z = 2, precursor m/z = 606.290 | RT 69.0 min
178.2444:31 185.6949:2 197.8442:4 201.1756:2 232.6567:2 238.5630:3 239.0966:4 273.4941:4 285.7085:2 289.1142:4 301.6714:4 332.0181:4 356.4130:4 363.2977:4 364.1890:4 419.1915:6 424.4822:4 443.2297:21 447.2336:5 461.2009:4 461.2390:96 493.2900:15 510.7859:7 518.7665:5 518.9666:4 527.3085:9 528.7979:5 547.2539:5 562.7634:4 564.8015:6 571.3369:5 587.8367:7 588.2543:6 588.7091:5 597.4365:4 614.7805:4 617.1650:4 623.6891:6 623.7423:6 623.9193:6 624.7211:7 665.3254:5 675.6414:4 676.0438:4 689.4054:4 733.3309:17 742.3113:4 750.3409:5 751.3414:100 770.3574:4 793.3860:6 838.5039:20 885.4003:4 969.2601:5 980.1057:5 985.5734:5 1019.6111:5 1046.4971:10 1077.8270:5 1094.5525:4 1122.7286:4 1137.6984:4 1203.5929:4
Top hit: SPYAGAGFPPTF (fairly confident)
Mods: none | Calculated mass: 1210.5659 Da | Explained intensity: 48% | Protein's organism: Homo sapiens | Measured neutral mass: 1210.565 Da | Order taken from the database: S1-A4, G5-A6, G7-F8, P10-T11
Marked peaks:
178.2444 31 unassigned
185.6949 2 unassigned
197.8442 4 unassigned
201.1756 2 unassigned
232.6567 2 unassigned
238.5630 3 unassigned
239.0966 4 unassigned
273.4941 4 unassigned
285.7085 2 unassigned
289.1142 4 unassigned
301.6714 4 unassigned
332.0181 4 unassigned
356.4130 4 unassigned
363.2977 4 unassigned
364.1890 4 y3
419.1915 6 b4
424.4822 4 unassigned
443.2297 21 y4-H2O
447.2336 5 unassigned
461.2009 4 unassigned
461.2390 96 y4
493.2900 15 unassigned
510.7859 7 unassigned
518.7665 5 unassigned
518.9666 4 unassigned
527.3085 9 unassigned
528.7979 5 unassigned
547.2539 5 b6
562.7634 4 unassigned
564.8015 6 unassigned
571.3369 5 unassigned
587.8367 7 unassigned
588.2543 6 unassigned
588.7091 5 unassigned
597.4365 4 unassigned
614.7805 4 unassigned
617.1650 4 unassigned
623.6891 6 unassigned
623.7423 6 unassigned
623.9193 6 unassigned
624.7211 7 unassigned
665.3254 5 y6
675.6414 4 unassigned
676.0438 4 unassigned
689.4054 4 unassigned
733.3309 17 b8-H2O
742.3113 4 unassigned
750.3409 5 unassigned
751.3414 100 b8
770.3574 4 unassigned
793.3860 6 y8
838.5039 20 unassigned
885.4003 4 unassigned
969.2601 5 unassigned
980.1057 5 unassigned
985.5734 5 unassigned
1019.6111 5 unassigned
1046.4971 10 b11
1077.8270 5 unassigned
1094.5525 4 unassigned
1122.7286 4 unassigned
1137.6984 4 unassigned
1203.5929 4 unassigned

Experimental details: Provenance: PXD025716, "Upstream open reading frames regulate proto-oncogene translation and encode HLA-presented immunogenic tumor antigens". In terms of species, the sample is from Homo sapiens. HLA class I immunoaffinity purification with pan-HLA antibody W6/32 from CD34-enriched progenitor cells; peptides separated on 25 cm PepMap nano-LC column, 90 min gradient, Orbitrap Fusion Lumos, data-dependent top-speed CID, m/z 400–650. These are peptides measured without any protease digest. Precursors were fragmented using CID.